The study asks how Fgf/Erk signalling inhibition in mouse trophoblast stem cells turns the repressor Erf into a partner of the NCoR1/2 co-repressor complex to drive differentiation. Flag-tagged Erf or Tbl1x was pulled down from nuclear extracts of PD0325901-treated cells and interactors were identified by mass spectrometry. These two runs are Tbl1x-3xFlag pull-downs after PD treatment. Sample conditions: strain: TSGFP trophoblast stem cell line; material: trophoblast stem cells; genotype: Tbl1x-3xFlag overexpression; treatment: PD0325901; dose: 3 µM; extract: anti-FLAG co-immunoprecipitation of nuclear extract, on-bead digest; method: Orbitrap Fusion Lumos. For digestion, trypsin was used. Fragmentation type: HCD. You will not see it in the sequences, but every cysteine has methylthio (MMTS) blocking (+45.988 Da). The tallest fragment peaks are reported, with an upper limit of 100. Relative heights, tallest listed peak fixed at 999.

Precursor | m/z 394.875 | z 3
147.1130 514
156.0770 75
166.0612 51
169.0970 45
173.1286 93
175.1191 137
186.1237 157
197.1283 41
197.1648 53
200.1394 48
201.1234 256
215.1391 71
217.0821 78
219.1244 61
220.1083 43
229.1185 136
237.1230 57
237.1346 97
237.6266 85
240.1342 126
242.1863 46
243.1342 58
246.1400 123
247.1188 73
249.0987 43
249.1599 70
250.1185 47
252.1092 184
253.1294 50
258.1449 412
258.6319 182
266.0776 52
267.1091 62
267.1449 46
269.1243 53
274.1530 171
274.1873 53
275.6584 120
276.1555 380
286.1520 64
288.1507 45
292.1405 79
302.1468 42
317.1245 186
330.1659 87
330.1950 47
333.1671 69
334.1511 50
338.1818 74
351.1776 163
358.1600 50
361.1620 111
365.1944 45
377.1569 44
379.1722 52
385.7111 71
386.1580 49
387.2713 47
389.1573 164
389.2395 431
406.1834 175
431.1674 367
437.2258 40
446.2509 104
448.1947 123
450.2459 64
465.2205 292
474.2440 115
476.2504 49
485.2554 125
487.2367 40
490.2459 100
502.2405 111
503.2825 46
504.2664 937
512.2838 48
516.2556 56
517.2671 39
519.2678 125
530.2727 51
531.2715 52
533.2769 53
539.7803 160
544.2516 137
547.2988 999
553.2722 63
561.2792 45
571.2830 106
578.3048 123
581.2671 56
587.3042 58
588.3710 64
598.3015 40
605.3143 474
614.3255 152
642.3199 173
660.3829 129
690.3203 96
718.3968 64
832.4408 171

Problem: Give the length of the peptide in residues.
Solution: 10 amino acid residues.

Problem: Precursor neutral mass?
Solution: 1181.603 Da, calculated as (m/z − 1.00728) × 3.

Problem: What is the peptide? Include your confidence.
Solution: NVHNITDLEK (confidence 99%)

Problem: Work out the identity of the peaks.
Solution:
147.1130	y1
276.1555	y2
389.2395	y3
504.2664	y4
605.3143	y5
718.3968	y6
832.4408	y7
485.2554	y8 2+
351.1776	b3
465.2205	b4
578.3048	b5
258.1449	y2-H2O
487.2367	y4-NH3
587.3042	y5-H2O
476.2504	y8-H2O 2+
333.1671	b3-H2O
334.1511	b3-NH3
448.1947	b4-NH3
561.2792	b5-NH3
186.1237	a2
437.2258	a4
330.1659	int(ITD)
358.1600	int(DLE)
365.1944	int(HNI)

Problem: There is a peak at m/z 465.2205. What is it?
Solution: The peak at m/z 465.2205 is assigned to b4, which represents the first 4 residues (NVHN), charge 1+.

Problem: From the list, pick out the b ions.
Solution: b3, b4 and b5.

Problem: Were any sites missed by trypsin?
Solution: Zero missed sites.

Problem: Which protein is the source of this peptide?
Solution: Proliferation marker protein Ki-67 (Mki67, E9PVX6), residues 786 to 795.